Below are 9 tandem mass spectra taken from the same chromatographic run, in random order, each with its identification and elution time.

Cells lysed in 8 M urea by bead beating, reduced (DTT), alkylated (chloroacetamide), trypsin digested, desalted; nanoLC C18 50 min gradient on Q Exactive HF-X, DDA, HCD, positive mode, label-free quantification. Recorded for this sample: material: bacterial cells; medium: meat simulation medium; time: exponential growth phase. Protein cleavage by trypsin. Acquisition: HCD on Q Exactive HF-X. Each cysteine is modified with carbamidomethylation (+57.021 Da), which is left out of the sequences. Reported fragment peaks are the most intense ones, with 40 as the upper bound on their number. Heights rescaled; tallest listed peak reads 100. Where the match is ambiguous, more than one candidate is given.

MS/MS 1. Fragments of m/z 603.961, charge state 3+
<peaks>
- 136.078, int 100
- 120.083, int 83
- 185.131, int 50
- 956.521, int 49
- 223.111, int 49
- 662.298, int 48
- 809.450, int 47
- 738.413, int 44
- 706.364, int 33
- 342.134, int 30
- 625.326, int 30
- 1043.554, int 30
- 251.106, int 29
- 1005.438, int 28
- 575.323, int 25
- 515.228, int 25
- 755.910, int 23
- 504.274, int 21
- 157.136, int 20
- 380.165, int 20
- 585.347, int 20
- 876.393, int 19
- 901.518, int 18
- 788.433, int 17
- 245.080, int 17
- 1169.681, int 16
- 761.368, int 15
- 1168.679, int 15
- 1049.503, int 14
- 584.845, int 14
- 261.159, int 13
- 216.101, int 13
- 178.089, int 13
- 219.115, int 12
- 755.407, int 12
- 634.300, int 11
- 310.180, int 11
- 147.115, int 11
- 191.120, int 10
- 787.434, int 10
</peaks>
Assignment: REDNFVDEVMSQVNK 99%
Peaks accounted for: [(120.083, "immonium F"), (147.115, "y1+"), (261.159, "y2+"), (515.228, "b4+"), (575.323, "y5+"), (634.300, "a5+"), (662.298, "b5+"), (706.364, "y6+"), (761.368, "b6+"), (876.393, "b7+"), (1005.438, "b8+"), (1049.503, "y9+")]
RT: 55.0 min

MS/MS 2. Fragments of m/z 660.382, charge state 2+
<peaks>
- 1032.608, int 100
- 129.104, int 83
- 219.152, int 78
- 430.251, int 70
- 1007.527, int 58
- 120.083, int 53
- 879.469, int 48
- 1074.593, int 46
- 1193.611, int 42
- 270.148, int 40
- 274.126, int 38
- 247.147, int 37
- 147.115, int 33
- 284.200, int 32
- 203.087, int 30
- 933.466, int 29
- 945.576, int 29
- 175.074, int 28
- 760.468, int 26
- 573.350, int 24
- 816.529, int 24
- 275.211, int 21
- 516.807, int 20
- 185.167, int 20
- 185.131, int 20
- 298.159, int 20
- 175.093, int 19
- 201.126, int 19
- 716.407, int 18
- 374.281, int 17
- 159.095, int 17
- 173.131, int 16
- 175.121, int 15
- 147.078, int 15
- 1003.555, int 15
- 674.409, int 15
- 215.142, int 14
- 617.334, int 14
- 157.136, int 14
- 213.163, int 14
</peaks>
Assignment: SSISEDLTIVKK 99%
Peaks accounted for: [(129.104, "y1-H2O+"), (147.078, "a2+"), (147.115, "y1+"), (175.074, "b2+"), (270.148, "b3-H2O+"), (275.211, "y2+"), (374.281, "y3+"), (516.807, "y9++"), (573.350, "y10++"), (816.529, "y7+"), (945.576, "y8+"), (1032.608, "y9+")]
Probably mixed in: KWQYVEEIAR (2+), giving y1+ 175.121, y5+ 617.334, y6+ 716.407, y7+ 879.469, y8+ 1007.527, y9+ 1193.611
RT: 42.3 min

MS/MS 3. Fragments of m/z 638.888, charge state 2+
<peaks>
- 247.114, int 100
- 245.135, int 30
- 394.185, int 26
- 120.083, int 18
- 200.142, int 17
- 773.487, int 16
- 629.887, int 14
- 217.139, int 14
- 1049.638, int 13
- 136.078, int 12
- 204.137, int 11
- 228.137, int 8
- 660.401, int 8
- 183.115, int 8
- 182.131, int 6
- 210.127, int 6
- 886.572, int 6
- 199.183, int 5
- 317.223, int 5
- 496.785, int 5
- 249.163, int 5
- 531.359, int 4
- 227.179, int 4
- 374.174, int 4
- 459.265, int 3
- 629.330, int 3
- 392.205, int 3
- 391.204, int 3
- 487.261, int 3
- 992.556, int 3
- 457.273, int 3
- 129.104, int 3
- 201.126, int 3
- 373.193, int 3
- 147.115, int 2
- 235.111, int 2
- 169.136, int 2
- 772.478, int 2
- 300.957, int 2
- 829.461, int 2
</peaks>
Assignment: QVYIIETLIGK 99%
Peaks accounted for: [(129.104, "y1-H2O+"), (136.078, "immonium Y"), (147.115, "y1+"), (200.142, "a2+"), (204.137, "y2+"), (210.127, "b2-H2O+"), (228.137, "b2+"), (317.223, "y3+"), (373.193, "b3-H2O+"), (374.174, "b3-NH3+"), (391.204, "b3+"), (457.273, "internal IIET"), (487.261, "b4-NH3+"), (531.359, "y5+"), (629.887, "precursor-H2O++"), (660.401, "y6+"), (773.487, "y7+"), (829.461, "b7-H2O+"), (886.572, "y8+"), (1049.638, "y9+")]
RT: 59.5 min

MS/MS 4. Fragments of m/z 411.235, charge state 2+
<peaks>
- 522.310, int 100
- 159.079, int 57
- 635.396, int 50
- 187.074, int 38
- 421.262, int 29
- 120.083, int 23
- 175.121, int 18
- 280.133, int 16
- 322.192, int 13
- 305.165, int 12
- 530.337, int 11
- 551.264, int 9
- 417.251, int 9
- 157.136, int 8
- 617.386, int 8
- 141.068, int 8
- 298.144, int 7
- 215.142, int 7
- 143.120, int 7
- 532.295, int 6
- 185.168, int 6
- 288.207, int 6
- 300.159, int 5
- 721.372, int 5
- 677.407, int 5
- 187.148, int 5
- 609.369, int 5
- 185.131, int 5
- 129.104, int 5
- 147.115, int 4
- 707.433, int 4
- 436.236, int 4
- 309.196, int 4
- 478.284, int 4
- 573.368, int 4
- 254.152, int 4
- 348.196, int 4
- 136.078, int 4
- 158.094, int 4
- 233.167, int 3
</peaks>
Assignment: DALTVFR 99%
Peaks accounted for: [(120.083, "immonium F"), (157.136, "internal AL-CO"), (158.094, "y1-NH3+"), (159.079, "a2+"), (175.121, "y1+"), (185.131, "internal AL"), (187.074, "b2+"), (187.148, "internal LT-CO"), (215.142, "internal LT"), (300.159, "b3+"), (305.165, "y2-NH3+"), (309.196, "y5-H2O++"), (322.192, "y2+"), (348.196, "internal TVF"), (421.262, "y3+"), (522.310, "y4+"), (617.386, "y5-H2O+"), (635.396, "y5+")]
RT: 46.7 min

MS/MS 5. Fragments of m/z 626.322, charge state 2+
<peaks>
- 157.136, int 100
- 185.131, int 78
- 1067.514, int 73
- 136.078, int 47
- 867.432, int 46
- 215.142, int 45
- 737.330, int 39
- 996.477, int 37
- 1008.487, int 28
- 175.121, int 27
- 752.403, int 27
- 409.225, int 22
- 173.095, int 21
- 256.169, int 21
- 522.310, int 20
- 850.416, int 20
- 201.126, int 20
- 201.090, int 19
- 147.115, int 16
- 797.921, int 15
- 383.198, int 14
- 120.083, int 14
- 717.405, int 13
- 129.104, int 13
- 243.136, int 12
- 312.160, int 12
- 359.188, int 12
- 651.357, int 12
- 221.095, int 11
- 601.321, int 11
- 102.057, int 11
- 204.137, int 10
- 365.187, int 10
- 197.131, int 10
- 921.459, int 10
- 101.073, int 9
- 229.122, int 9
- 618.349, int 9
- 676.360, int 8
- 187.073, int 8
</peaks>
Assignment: ALAEDTEISFR 99%
Peaks accounted for: [(102.057, "immonium E"), (120.083, "immonium F"), (157.136, "a2+"), (173.095, "internal AE-CO"), (175.121, "y1+"), (185.131, "b2+"), (201.090, "internal AE"), (201.126, "internal IS"), (215.142, "internal EI-CO"), (243.136, "internal EI"), (256.169, "b3+"), (409.225, "y3+"), (522.310, "y4+"), (651.357, "y5+"), (752.403, "y6+"), (867.432, "y7+"), (996.477, "y8+"), (1067.514, "y9+")]
RT: 45.5 min

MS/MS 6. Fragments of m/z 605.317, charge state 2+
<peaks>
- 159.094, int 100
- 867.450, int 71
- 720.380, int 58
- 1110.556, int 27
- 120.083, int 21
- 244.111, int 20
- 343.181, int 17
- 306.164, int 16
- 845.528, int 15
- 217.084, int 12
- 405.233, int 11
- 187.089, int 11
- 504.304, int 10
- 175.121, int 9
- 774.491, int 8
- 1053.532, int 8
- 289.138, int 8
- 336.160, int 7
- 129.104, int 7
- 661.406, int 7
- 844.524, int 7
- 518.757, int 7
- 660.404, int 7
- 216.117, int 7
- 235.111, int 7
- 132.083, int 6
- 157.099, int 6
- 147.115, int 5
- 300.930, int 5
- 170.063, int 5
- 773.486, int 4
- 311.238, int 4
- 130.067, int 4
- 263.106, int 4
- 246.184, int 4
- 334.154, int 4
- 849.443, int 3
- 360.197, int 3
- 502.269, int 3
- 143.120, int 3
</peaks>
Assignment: VGWFDTVVMR 99%
Peaks accounted for: [(120.083, "immonium F"), (129.104, "a2+"), (157.099, "b2+"), (159.094, "immonium W"), (175.121, "y1+"), (216.117, "internal GW-CO"), (217.084, "internal DT"), (235.111, "internal FD-CO"), (244.111, "internal GW"), (263.106, "internal FD"), (289.138, "y2-NH3+"), (306.164, "y2+"), (343.181, "b3+"), (405.233, "y3+"), (504.304, "y4+"), (518.757, "y8-NH3++"), (720.380, "y6+"), (849.443, "y7-H2O+"), (867.450, "y7+"), (1053.532, "y8+"), (1110.556, "y9+")]
RT: 57.8 min

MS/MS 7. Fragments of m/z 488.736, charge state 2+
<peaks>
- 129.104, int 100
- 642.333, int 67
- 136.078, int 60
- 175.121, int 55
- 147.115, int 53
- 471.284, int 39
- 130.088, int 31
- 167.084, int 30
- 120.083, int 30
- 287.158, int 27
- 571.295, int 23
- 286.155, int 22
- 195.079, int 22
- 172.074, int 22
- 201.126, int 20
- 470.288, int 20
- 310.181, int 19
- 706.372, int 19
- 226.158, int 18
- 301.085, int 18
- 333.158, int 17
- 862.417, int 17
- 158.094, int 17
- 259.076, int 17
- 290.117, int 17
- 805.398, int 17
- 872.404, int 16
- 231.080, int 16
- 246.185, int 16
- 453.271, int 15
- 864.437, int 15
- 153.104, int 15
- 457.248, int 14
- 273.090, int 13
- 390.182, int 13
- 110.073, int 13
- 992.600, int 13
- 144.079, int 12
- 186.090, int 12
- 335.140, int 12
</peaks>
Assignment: NGYANFYK 99%
Peaks accounted for: [(120.083, "immonium F"), (129.104, "y1-H2O+"), (130.088, "y1-NH3+"), (136.078, "immonium Y"), (144.079, "a2+"), (147.115, "y1+"), (172.074, "b2+"), (286.155, "y4++"), (310.181, "y2+"), (333.158, "internal ANF"), (335.140, "b3+"), (457.248, "y3+"), (571.295, "y4+"), (642.333, "y5+"), (805.398, "y6+"), (862.417, "y7+")]
RT: 37.5 min

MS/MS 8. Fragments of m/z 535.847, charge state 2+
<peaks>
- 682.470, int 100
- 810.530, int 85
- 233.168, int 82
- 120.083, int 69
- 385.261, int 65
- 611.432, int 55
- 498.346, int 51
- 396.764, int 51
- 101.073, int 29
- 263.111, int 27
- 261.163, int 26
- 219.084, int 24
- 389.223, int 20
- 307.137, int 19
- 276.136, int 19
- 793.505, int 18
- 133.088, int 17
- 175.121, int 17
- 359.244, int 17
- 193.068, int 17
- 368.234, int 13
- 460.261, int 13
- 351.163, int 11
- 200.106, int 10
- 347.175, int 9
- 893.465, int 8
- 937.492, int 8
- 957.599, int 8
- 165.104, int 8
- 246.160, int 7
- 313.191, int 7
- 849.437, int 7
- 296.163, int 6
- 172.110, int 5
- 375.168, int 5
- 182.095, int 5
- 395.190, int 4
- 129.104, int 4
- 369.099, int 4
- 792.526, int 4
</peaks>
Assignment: LFQAILPIR 99%
Peaks accounted for: [(101.073, "immonium Q"), (120.083, "immonium F"), (172.110, "internal QA-CO"), (175.121, "y1+"), (200.106, "internal QA"), (233.168, "a2+"), (261.163, "b2+"), (276.136, "internal FQ"), (313.191, "internal QAI"), (347.175, "internal FQA"), (368.234, "y3-NH3+"), (385.261, "y3+"), (389.223, "b3+"), (460.261, "b4+"), (498.346, "y4+"), (611.432, "y5+"), (682.470, "y6+"), (793.505, "y7-NH3+"), (810.530, "y7+"), (957.599, "y8+")]
RT: 57.6 min

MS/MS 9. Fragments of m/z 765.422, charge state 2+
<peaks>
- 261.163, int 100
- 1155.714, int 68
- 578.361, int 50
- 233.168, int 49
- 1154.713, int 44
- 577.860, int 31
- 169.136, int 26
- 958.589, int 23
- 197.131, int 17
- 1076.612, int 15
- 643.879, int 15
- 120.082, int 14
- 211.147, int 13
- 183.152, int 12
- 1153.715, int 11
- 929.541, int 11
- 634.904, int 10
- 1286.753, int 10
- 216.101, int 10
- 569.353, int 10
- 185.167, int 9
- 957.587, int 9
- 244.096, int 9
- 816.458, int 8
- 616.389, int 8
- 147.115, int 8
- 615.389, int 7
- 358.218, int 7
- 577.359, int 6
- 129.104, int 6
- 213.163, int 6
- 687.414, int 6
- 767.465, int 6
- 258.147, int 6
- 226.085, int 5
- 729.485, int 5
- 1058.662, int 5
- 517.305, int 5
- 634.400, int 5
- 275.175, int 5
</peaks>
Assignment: NEPLFLEAVLQEK 99%
Peaks accounted for: [(120.082, "immonium F"), (129.104, "y1-H2O+"), (147.115, "y1+"), (216.101, "a2+"), (226.085, "b2-H2O+"), (244.096, "b2+"), (258.147, "y2-H2O+"), (517.305, "y4+"), (643.879, "y11++"), (687.414, "y6+"), (816.458, "y7+"), (929.541, "y8+"), (1076.612, "y9+"), (1286.753, "y11+")]
RT: 61.5 min